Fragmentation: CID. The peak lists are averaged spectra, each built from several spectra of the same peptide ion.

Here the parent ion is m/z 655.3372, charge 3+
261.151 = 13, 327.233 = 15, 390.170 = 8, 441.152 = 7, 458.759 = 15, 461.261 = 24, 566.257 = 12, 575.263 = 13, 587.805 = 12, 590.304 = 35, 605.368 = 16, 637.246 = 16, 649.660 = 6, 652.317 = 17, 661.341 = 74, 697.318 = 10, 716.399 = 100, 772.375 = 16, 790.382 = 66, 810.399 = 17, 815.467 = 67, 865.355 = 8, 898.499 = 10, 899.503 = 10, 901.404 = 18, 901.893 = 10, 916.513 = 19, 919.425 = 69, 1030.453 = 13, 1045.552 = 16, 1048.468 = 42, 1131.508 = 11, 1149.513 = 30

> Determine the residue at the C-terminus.
Lysine [K].

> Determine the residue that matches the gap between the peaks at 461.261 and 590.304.
The distance between the peaks is 129.043, which fits the residue mass of glutamate (E), 129.043.

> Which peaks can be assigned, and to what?
y2 +NK 261.151
y4 +SL 461.261
y5 +E 590.304
y6 +A 661.341
y7 +E 790.382
y8 +E 919.425
y9 +E 1048.468
y10 +T 1149.513
y10++ 575.263
b3 +KVV 327.233
b7 716.399
b8 +V 815.467
b9 +T 916.513
b9++ 458.759
b10 +E 1045.552
b11++ +E 587.805
b12++ +E 652.317
y7-H2O 772.375
y8-H2O 901.404
y9-H2O 1030.453
y10-H2O 1131.508
y10-H2O++ 566.257
b9-H2O 898.499
precursor-NH3+++ 649.660
FGGQ internal 390.170
b9-H2O 13C 899.503

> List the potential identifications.
KVVFGGQVTEEEAESLNK (almost certain, 99%)

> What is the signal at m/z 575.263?
m/z 575.263, ion y10++, the last 10 residues (TEEEAESLNK), charge 2+.

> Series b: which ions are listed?
b3, b7, b8, b9, b10, b11 and b12.